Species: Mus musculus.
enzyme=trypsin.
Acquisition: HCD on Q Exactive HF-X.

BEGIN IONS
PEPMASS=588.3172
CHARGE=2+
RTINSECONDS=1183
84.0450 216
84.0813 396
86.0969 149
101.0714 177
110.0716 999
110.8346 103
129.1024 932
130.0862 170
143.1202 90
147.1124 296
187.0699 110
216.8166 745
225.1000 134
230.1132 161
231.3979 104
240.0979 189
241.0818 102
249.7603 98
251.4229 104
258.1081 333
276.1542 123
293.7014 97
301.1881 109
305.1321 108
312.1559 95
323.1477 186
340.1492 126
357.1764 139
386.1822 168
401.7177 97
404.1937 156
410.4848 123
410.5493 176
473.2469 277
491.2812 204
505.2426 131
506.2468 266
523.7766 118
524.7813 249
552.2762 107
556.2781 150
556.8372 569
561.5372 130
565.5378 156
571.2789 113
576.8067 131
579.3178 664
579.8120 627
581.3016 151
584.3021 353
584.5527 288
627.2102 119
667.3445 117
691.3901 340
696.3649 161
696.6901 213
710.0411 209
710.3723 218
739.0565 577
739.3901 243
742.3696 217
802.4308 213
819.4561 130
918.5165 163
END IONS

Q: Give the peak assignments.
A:
ion	m/z
imm E-H2O	84.0450
imm K-NH3	84.0813
imm L/I	86.0969
a1	101.0714
y1-H2O	129.1024
y1-NH3	130.0862
y1	147.1124
a2	230.1132
b2-H2O	240.0979
b2-NH3	241.0818
b2	258.1081
y2	276.1542
b3-NH3	340.1492
b3	357.1764
y7-NH3++	401.7177
y4	491.2812
b6-H2O	667.3445
y6	691.3901
y7-NH3	802.4308
y7	819.4561
y8	918.5165

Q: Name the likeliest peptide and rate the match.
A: {"QEVQSLSKEK": 0.99}

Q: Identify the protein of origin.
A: Dihydropyrimidinase-related protein 3 (Dpysl3, Q62188), residues 150 to 159.

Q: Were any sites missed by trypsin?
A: Missed sites: 1, after K8.

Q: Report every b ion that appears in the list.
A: b2 and b3.